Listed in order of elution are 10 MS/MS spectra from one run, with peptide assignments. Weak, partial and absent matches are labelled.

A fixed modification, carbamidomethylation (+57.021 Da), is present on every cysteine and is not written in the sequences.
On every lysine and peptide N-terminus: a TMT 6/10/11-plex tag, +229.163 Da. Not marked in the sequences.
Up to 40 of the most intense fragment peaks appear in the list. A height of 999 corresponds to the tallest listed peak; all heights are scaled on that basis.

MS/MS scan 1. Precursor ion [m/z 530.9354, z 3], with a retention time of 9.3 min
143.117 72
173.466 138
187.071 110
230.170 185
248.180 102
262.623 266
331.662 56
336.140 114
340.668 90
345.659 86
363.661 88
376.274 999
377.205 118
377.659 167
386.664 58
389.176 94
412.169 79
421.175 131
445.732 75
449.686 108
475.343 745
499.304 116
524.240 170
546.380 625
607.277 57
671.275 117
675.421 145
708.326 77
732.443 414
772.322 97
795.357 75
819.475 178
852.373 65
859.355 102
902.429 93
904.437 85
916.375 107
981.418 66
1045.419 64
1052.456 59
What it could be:
#1 M[+31.9898]MM[+15.9949]TSGEAVK, low, 45%
#2 MM[+31.9898]M[+15.9949]TSGEAVK, low, 45%
Positional isomers that this scan does not fully resolve.
Peak labels (best match): 376.274 -> y1; 475.343 -> y2; 546.380 -> y3; 732.443 -> y5; 230.170 -> whole tag; 819.475 -> y6; 524.240 -> b2; 675.421 -> y4; 671.275 -> b3; 187.071 -> GE internal; 916.375 -> b6; 859.355 -> b5; 772.322 -> b4; 708.326 -> b4-CH4SO; 795.357 -> b5-CH4SO; 981.418 -> b7-CH4SO; 852.373 -> b6-CH4SO; 1045.419 -> b7; 1052.456 -> b8-CH4SO; 607.277 -> b3-CH4SO

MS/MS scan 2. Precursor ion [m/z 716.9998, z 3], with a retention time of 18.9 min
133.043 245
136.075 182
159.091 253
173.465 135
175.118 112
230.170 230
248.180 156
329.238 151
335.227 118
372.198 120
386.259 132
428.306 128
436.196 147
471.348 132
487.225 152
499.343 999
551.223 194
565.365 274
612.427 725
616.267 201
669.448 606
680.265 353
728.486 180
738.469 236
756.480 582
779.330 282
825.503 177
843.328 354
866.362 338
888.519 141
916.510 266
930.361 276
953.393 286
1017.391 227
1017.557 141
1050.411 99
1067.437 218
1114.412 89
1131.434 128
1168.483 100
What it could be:
#1 VGLIGSCTNSSYEDM[+15.9949]NR at M+1, high, 99%
Peak labels: 499.343 -> b3; 612.427 -> b4; 669.448 -> b5; 756.480 -> b6; 843.328 -> y6; 680.265 -> y5; 866.362 -> y7-CH4SO; 953.393 -> y8-CH4SO; 779.330 -> y6-CH4SO; 930.361 -> y7; 916.510 -> b7; 133.043 -> imm C(cam); 738.469 -> b6-H2O; 230.170 -> whole tag; 1017.391 -> y8; 1067.437 -> y9-CH4SO; 616.267 -> y5-CH4SO; 551.223 -> y4; 136.075 -> imm Y; 728.486 -> a6; 487.225 -> y4-CH4SO; 329.238 -> b1; 436.196 -> y3; 888.519 -> a7; 1017.557 -> b8; 386.259 -> b2; 471.348 -> a3; 1131.434 -> y9; 372.198 -> y3-CH4SO; 175.118 -> y1; 1168.483 -> y10-CH4SO; 1114.412 -> y9-NH3

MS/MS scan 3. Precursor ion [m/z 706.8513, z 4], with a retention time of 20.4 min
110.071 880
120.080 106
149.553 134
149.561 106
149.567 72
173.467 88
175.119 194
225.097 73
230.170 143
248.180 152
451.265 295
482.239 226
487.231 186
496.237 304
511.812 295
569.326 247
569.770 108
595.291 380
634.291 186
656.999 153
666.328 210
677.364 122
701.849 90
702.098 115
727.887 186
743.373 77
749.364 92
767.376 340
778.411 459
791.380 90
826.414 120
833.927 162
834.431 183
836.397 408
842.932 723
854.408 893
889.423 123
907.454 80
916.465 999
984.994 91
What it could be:
#1 SYDATSHFETTTDDVKDIYR at M+2, high, 99%
Peak labels: 916.465 -> y13++; 854.408 -> b6; 110.071 -> imm H; 842.932 -> y12++; 778.411 -> y11++; 836.397 -> b6-H2O; 595.291 -> b3; 767.376 -> b5; 496.237 -> b7++; 511.812 -> y6++; 451.265 -> y3; 569.326 -> y7++; 666.328 -> b4; 175.119 -> y1; 634.291 -> b9++; 487.231 -> b7-H2O++; 727.887 -> y10++; 834.431 -> y12-H2O++ M+1; 833.927 -> y12-H2O++; 656.999 -> y14+++; 230.170 -> whole tag; 677.364 -> y9++; 826.414 -> a6; 702.098 -> precursor-NH3++++; 569.770 -> b8++; 120.080 -> imm F; 749.364 -> b5-H2O; 984.994 -> y14++; 791.380 -> b17+++; 701.849 -> precursor-H2O++++; 907.454 -> y13-H2O++; 743.373 -> y17+++; 225.097 -> SH internal

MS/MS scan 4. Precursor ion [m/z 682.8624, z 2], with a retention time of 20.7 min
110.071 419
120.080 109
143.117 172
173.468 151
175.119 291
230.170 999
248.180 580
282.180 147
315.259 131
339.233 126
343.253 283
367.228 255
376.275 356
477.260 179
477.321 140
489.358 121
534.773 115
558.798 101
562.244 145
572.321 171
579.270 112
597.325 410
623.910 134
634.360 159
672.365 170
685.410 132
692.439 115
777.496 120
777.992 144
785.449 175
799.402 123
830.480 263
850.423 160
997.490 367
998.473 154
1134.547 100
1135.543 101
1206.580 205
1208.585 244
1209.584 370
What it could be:
#1 HFGTLPFCR at M+1, high, 99%
Peak labels: 230.170 -> whole tag; 110.071 -> imm H; 997.490 -> y8; 175.119 -> y1; 367.228 -> b1; 785.449 -> b5; 672.365 -> b4; 850.423 -> y7; 562.244 -> y4-NH3; 339.233 -> a1; 579.270 -> y4; 120.080 -> imm F

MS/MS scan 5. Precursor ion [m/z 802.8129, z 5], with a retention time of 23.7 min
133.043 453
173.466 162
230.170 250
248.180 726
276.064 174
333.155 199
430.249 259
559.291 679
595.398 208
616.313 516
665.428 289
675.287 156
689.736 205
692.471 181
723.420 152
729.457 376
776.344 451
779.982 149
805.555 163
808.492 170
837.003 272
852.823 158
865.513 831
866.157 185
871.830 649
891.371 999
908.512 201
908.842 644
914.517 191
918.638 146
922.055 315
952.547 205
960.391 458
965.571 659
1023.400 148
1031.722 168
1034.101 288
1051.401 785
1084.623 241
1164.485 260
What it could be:
#1 EAEGCDCLQGFQITHSLGGGTGAGM[+15.9949]GTLLISKIR at M+1, low, 60%
Peak labels: 891.371 -> b6; 1051.401 -> b7; 559.291 -> b3; 616.313 -> b4; 133.043 -> imm C(cam); 776.344 -> b5; 1164.485 -> b8; 430.249 -> b2; 230.170 -> whole tag; 908.512 -> y17-H2O++; 333.155 -> QGF internal; 1023.400 -> a7

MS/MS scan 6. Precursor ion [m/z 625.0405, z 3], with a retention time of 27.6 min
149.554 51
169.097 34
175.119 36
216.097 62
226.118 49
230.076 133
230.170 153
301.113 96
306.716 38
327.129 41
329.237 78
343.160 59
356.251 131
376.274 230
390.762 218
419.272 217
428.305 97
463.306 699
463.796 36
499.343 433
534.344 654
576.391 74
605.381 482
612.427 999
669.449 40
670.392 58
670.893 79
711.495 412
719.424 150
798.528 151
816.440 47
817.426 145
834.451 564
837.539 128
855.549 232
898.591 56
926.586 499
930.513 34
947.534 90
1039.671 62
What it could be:
#1 VVAIVSGALN[+0.9840]NAASK, fairly high, 90%
#2 VVAIVSGALNN[+0.9840]AASK, very low, 10%
Positional isomers that this scan does not fully resolve.
Peak labels (best match): 612.427 -> b4; 463.306 -> y2; 534.344 -> y3; 834.451 -> y6; 926.586 -> b8; 605.381 -> y4; 499.343 -> b3; 711.495 -> b5; 855.549 -> b7; 376.274 -> y1; 230.170 -> whole tag; 798.528 -> b6; 719.424 -> y5; 817.426 -> y6-NH3; 230.076 -> N[+0.9840]N internal; 837.539 -> b7-H2O; 428.305 -> b2; 301.113 -> N[+0.9840]NA internal; 947.534 -> y7; 329.237 -> b1; 1039.671 -> b9; 216.097 -> SGA internal; 343.160 -> LN[+0.9840]N internal; 898.591 -> a8; 816.440 -> y6-H2O; 930.513 -> y7-NH3

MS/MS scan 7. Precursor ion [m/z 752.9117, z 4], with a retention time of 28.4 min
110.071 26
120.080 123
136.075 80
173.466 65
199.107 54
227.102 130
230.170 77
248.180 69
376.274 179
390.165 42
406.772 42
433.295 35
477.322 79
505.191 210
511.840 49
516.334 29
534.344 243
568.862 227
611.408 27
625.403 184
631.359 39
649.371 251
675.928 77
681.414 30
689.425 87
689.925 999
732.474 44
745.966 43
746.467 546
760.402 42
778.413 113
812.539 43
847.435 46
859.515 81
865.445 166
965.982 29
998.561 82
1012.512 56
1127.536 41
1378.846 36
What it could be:
#1 KGPAPLNLEIPEYDFSEDGTK at M+1, high, 99%
Peak labels: 689.925 -> b9++; 746.467 -> b10++; 649.371 -> y4; 534.344 -> y3; 568.862 -> b7++; 505.191 -> PEYD internal; 625.403 -> b8++; 376.274 -> y1; 865.445 -> y6; 227.102 -> PE internal; 120.080 -> imm F; 778.413 -> y5; 998.561 -> b14++; 859.515 -> b12++; 136.075 -> imm Y; 477.322 -> y2; 230.170 -> whole tag; 1012.512 -> y7; 199.107 -> PE-CO internal; 511.840 -> b6++; 847.435 -> y6-H2O; 812.539 -> b4; 390.165 -> PEY internal; 406.772 -> b4++; 760.402 -> y5-H2O; 1127.536 -> y8; 631.359 -> y4-H2O; 1378.846 -> b9; 681.414 -> b9-NH3++; 516.334 -> y3-H2O

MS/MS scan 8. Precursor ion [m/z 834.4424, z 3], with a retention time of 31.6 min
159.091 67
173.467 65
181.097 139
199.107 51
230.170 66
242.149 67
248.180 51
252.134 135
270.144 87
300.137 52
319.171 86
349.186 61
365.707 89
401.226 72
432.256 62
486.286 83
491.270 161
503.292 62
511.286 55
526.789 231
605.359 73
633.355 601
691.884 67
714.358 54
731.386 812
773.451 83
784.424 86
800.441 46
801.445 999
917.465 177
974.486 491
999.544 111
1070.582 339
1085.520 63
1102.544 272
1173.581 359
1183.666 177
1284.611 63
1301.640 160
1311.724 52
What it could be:
#1 AQGFPAP[+15.9949]TAIQAQGWPMALSGR at M+1, fairly high, 85%
Peak labels: 801.445 -> b6; 731.386 -> y7; 633.355 -> b4; 974.486 -> y9; 1173.581 -> y11; 1102.544 -> y10; 917.465 -> y8; 1301.640 -> y12; 319.171 -> y3; 784.424 -> b6-NH3; 486.286 -> b3; 773.451 -> a6; 605.359 -> a4; 159.091 -> imm W; 242.149 -> IQ internal; 230.170 -> whole tag; 1085.520 -> y10-NH3; 1284.611 -> y12-NH3; 503.292 -> y5; 432.256 -> y4; 714.358 -> y7-NH3; 300.137 -> PMA internal

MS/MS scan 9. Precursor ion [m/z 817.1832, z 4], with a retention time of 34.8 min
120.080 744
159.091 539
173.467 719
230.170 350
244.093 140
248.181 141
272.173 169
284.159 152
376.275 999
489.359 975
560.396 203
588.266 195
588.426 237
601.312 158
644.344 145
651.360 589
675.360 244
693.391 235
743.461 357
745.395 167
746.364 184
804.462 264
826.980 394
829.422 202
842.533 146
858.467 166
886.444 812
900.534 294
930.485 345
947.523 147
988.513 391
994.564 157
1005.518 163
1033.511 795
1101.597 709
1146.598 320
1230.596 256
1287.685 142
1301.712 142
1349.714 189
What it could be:
#1 QQDIDGFLVGGASLKPEFVDIIN[+0.9840]SNQ at M+2, low, 45%
#2 QQDIDGFLVGGASLKPEFVDIINSN[+0.9840]Q at M+2, very low, 5%
#3 QQDIDGFLVGGASLKPEFVDIINSNQ[+0.9840] at M+2, very low, 5%
Peak labels (best match): 886.444 -> b6; 1033.511 -> b7; 120.080 -> imm F; 230.170 -> whole tag; 1146.598 -> b8; 829.422 -> b5; 588.266 -> PEFVD internal; 1005.518 -> a7; 601.312 -> b3; 994.564 -> b15++; 244.093 -> y2-NH3

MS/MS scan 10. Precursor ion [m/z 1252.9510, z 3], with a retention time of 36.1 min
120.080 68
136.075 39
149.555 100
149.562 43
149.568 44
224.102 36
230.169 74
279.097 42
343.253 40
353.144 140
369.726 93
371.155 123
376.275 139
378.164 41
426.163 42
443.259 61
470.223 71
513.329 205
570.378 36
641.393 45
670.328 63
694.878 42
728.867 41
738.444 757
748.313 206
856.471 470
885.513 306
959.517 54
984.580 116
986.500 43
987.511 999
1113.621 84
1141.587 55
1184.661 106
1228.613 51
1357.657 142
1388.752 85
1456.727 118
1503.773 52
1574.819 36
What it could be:
#1 LGLGGGGDMPGSEVYDFVEAADGFAEVFPQHK at M+2, high, 99%
Peak labels: 987.511 -> b9; 738.444 -> y4; 856.471 -> b8; 885.513 -> y5; 513.329 -> y2; 1357.657 -> b13; 376.275 -> y1; 371.155 -> PGSE internal; 1456.727 -> b14; 984.580 -> y6; 1184.661 -> y8; 369.726 -> y4++; 1388.752 -> y10; 1113.621 -> y7; 230.169 -> whole tag; 470.223 -> PGSEV internal; 120.080 -> imm F; 443.259 -> y5++; 1141.587 -> b11; 959.517 -> a9; 1503.773 -> y11; 1228.613 -> b12; 641.393 -> y3; 694.878 -> y10++; 279.097 -> YD internal; 426.163 -> YDF internal; 378.164 -> VYD internal; 343.253 -> b1; 136.075 -> imm Y; 1574.819 -> y12; 570.378 -> b4

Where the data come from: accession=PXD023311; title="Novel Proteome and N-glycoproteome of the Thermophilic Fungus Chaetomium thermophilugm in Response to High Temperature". Organism: Thermochaetoides thermophila. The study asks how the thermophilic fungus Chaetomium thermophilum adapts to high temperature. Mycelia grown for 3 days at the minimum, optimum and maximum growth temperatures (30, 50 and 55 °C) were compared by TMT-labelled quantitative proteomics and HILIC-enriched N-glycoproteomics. Conditions of this sample: strain: CGMCC 3.17990; material: mycelium; medium: CCM medium; time: 3 days growth; temperature: 30, 50 and 55 °C mixed in one TMT set; fraction: 17. Enzyme: trypsin. The peptide ions were fragmented by HCD; the mass spectrometer was Q Exactive Plus.